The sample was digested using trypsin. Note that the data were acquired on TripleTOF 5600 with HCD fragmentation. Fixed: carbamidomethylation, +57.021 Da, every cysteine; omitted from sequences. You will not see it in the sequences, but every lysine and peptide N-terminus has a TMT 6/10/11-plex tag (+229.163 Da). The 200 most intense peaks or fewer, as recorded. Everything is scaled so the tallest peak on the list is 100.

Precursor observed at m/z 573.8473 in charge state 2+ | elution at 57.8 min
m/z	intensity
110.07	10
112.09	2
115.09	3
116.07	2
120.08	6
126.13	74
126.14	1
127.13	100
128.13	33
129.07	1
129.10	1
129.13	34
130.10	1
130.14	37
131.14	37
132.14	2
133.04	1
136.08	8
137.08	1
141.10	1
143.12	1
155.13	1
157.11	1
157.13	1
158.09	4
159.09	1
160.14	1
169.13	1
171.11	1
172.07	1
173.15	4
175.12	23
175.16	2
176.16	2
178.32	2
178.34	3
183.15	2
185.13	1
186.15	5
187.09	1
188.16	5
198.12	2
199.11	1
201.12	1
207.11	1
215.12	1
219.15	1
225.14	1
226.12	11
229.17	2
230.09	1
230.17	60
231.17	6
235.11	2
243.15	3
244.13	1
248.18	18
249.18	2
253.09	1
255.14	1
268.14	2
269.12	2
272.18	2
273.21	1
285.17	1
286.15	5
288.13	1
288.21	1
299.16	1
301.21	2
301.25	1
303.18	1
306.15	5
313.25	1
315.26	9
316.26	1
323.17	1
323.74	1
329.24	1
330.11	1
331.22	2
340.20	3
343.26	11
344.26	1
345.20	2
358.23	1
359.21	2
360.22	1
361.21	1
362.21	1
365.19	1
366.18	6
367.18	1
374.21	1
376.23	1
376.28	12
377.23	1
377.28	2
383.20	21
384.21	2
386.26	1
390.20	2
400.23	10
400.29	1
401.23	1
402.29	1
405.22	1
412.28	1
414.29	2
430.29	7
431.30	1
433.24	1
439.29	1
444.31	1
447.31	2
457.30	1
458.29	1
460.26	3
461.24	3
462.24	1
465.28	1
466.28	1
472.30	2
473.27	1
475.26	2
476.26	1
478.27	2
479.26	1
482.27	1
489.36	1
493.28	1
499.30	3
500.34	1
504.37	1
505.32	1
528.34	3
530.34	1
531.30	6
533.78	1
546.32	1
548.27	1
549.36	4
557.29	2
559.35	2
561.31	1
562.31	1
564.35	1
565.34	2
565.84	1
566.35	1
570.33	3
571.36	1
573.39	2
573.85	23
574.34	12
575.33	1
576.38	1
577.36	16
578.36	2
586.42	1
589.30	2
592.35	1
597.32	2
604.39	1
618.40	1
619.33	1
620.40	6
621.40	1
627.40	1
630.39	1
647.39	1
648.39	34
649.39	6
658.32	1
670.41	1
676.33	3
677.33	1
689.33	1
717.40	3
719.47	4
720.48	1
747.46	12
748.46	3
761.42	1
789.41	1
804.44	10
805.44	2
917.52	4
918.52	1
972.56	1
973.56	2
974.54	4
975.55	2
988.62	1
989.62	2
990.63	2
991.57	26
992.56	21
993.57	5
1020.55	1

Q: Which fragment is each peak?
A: imm(R-NH3) 112.09, imm(F) 120.08, tag reporter 126.13, tag reporter 127.13, tag reporter 128.13, tag reporter 129.13, tag reporter 130.14, tag reporter 131.14, tag reporter isotope 132.14, y1-H2O+ 157.11, y1-NH3+ 158.09, y1+ 175.12, cleaved tag 230.17, cleaved tag isotope 231.17, y2-H2O+ 285.17, y2-NH3+ 286.15, int SFA-H2O 288.13, y2+ 303.18, int SFA 306.15, a1+ 315.26, a1+ isotope 316.26, b1+ 343.26, b1+ isotope 344.26, y3-NH3+ 383.20, y3-NH3+ isotope 384.21, y3+ 400.23, y3+ isotope 401.23, a2+ 402.29, int SFAV 405.22, b2-H2O+ 412.28, b2+ 430.29, y4-NH3+ 482.27, y4+ 499.30, a3+ 549.36, b3-H2O+ 559.35, y5+ 570.33, precursor++ 573.85, b3+ 577.36, b3+ isotope 578.36, a4+ 620.40, a4+ isotope 621.40, b4-H2O+ 630.39, b4+ 648.39, b4+ isotope 649.39, y6+ 717.40, a5+ 719.47, b5+ 747.46, b5+ isotope 748.46, y7+ 804.44, y7+ isotope 805.44, b7+ 972.56

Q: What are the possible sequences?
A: LSFAVPQR 0.99

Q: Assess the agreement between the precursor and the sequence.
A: Expected m/z 573.8453; deviation +3.5 ppm.

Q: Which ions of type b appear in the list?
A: b1, b2, b3, b4, b5 and b7.